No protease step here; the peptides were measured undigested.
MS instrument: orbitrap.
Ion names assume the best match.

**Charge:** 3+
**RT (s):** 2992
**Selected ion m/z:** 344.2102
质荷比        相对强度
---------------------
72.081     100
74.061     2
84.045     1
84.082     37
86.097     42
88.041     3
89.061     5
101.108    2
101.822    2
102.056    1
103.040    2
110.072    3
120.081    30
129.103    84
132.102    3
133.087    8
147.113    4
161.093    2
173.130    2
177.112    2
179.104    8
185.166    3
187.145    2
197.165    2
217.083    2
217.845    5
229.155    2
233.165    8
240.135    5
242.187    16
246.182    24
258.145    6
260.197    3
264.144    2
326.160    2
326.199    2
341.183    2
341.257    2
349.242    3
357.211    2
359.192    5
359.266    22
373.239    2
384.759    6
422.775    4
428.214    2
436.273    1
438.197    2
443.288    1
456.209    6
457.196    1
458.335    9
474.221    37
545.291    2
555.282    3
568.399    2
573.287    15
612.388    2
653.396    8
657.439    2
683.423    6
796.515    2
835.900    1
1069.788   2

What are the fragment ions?
246.182 -> y2 +KV, 359.266 -> y3 +L, 458.335 -> y4 +V, 258.145 -> b2 +KE, 359.192 -> b3 +T, 474.221 -> b4 +D, 573.287 -> b5 +V, 229.155 -> y2-NH3, 341.257 -> y3-H2O, 240.135 -> b2-H2O, 341.183 -> b3-H2O, 456.209 -> b4-H2O, 457.196 -> b4-NH3, 555.282 -> b5-H2O, 101.108 -> a1, 545.291 -> a5, 217.083 -> int. TD, 242.187 -> int. LK, 72.081 -> imm V, 74.061 -> imm T, 84.045 -> imm E-H2O, 84.082 -> imm K-NH3, 86.097 -> imm L/I, 88.041 -> imm D, 102.056 -> imm E

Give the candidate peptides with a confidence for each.
KETDVVLKV (99%)